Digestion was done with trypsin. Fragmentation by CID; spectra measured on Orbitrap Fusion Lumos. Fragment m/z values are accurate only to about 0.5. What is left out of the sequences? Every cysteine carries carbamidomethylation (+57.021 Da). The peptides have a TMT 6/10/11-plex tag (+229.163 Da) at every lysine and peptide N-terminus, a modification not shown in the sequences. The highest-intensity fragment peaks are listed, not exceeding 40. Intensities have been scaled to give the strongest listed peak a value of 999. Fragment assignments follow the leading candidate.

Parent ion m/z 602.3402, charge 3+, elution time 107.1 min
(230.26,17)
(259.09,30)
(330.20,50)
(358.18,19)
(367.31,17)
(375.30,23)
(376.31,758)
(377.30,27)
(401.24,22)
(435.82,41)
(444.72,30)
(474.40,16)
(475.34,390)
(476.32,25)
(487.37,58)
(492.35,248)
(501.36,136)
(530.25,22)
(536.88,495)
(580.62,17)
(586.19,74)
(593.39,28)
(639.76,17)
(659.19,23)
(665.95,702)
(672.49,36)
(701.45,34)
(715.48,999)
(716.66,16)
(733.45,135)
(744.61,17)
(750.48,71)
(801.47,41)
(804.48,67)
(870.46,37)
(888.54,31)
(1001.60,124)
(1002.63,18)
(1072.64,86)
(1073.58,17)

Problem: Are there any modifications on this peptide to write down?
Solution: No, there is none to report.

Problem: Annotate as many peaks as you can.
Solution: 715.48 b11²⁺, 376.31 y1, 665.95 b10²⁺, 536.88 b8²⁺, 475.34 y2, 492.35 b7-H2O²⁺, 501.36 b7²⁺, 733.45 y4, 1001.60 b7, 1072.64 b8, 804.48 y5, 330.20 a1, 435.82 b6-H2O²⁺, 801.47 b5, 870.46 b6-H2O, 672.49 b4, 888.54 b6, 444.72 b6²⁺, 377.30 y1+i, 476.32 y2+i, 1002.63 b7+i, 1073.58 b8+i

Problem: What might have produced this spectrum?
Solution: QQSVESLAEEVK
Confidence: 99%
Lower-ranked matches: n/a

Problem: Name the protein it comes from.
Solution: Nesprin-2 (SYNE2, Q8WXH0), residues 2779 to 2790.

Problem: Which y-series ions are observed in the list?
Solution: y1, y2, y4 and y5.

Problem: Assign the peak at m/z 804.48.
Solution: The peak at m/z 804.48 is assigned to y5, which represents the last 5 residues (AEEVK), charge 1+.

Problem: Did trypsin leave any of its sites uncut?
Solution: Zero.